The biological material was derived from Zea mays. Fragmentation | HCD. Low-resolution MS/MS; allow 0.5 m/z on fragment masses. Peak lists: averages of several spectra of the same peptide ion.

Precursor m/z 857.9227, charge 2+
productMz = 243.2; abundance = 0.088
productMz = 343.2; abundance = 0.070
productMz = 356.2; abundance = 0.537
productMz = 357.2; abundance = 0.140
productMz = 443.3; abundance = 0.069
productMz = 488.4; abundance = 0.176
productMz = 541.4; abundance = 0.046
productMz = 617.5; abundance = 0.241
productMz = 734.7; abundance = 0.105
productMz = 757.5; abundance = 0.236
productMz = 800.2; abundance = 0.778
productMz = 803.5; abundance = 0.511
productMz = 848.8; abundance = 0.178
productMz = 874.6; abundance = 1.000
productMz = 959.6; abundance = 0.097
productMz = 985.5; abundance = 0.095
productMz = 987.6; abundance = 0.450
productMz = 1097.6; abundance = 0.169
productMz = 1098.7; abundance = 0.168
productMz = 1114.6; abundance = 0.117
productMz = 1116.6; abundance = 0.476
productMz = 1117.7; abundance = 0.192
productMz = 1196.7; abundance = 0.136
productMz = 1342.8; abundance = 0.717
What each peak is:
y4	488.4
y5	617.5
y7	803.5
p-H2O++	848.8
y8	874.6
y9	987.6
y10	1116.6
y10 M+1	1117.7
y12	1342.8
What it could be: {"LDGSPEEIAADEELVK": 0.90}
Modifications: none
Chemical formula: C73H119N17O30
Bonds covered: 7 of 15
Residues the ladder does not order: L1-S4, P5-E6, A10-D11, E13-K16